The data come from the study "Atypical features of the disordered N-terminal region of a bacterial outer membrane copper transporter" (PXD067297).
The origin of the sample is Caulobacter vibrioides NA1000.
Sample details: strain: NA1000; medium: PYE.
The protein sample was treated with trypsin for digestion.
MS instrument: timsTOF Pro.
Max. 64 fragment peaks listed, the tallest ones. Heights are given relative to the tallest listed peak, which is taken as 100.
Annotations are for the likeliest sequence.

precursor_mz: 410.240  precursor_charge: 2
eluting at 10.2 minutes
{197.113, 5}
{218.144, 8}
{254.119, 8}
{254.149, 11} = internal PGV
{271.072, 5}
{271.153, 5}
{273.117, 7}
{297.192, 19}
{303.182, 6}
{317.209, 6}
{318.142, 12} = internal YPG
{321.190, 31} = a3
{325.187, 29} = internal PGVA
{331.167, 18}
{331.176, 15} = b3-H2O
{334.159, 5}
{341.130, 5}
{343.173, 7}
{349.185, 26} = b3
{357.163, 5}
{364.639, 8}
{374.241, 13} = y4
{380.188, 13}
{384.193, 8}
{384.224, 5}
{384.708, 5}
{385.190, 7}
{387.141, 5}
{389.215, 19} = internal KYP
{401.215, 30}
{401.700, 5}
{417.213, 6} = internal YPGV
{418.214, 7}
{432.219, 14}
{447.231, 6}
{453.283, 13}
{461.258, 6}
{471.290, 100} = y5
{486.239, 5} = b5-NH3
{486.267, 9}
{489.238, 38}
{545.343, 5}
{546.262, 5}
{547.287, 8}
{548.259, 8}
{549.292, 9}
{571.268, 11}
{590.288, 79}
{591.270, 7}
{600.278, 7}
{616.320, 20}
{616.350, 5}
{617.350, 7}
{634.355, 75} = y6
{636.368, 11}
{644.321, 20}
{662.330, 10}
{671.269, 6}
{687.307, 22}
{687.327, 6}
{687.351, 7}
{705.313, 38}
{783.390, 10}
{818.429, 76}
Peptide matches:
1) GKYPGVAK	90%
Mods: none | Molecular formula: C38H62N10O10 | Calculated mass: 818.4650 Da | Explained intensity: 34% | Bonds covered: 3 of 7 | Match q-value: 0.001 | Taxon: Caulobacter vibrioides | Neutral mass: 818.465 Da